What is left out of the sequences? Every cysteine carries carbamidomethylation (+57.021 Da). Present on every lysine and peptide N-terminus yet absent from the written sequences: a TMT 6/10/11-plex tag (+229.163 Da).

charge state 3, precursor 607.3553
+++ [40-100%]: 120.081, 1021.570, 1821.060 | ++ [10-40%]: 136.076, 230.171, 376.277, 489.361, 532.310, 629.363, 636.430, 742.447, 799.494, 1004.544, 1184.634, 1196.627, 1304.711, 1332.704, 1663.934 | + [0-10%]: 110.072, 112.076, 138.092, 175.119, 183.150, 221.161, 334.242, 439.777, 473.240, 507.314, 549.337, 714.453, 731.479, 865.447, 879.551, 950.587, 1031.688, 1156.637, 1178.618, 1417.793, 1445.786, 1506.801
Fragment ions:
376.277	y1 +K
489.361	y2 +L
636.430	y3 +F
799.494	y4 +Y
549.337	b2 +YR
1021.570	b6
1184.634	b7 +Y
532.310	b2-NH3
629.363	b3-NH3
742.447	b4-NH3
1004.544	b6-NH3
1156.637	a7
473.240	internal PLFD
120.081	F immonium
136.076	Y immonium
230.171	intact tag
Top hit: YRPLFDYFLK - 99%
PTMs: only the fixed ones | Molecular formula: C85[13C]8H136N16[15N]2O19 | Calculated monoisotopic mass: 1819.0438 Da | Share of listed intensity explained: 62% | Backbone bonds with an ion: 5 of 9 | Protein's organism: Homo sapiens | Residues the ladder does not order: Y1-R2, P3-D6

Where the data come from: The sample originates from Homo sapiens. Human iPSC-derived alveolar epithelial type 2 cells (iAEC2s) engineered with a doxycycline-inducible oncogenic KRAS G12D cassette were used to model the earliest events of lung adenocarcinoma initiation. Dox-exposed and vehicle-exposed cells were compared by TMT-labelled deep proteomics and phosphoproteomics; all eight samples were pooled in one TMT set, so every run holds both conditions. Recorded for this sample: strain: iPSC line with NKX2-1 GFP and SFTPC tdTomato reporters; material: iPSC-derived alveolar epithelial type 2 cells; genotype: doxycycline-inducible KRAS G12D in AAVS1; extract: whole proteome; tmt mix: doxycycline vs vehicle. Proteolysis was carried out with trypsin. Spectrometer: Q Exactive HF-X. Fragment m/z values are singly charged equivalents where a charge could be assigned, and as recorded otherwise.